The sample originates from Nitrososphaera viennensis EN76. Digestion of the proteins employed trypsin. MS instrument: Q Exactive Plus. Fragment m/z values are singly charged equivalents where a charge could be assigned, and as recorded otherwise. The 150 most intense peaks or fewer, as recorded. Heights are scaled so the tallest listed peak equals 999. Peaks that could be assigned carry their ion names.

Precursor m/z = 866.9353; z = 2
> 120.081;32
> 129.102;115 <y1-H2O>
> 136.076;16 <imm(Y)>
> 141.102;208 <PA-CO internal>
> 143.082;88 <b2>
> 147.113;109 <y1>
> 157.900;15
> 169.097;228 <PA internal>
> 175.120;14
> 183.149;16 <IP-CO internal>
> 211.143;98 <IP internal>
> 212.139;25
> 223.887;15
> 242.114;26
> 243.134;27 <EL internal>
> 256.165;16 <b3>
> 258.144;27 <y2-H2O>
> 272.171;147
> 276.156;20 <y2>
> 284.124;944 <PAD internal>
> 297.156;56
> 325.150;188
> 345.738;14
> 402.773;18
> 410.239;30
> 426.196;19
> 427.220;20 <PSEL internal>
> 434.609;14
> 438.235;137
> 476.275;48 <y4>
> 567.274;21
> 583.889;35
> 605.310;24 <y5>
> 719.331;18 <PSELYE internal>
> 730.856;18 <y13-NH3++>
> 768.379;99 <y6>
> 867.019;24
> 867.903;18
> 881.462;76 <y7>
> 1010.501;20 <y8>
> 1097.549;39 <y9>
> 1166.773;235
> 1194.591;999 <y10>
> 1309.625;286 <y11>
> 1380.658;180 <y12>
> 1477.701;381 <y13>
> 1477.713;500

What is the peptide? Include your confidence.
AAIPADPSELYESLEK - 0.99

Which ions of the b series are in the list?
b2 and b3.

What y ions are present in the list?
y1, y2, y4, y5, y6, y7, y8, y9, y10, y11, y12 and y13.

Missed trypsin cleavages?
It has none.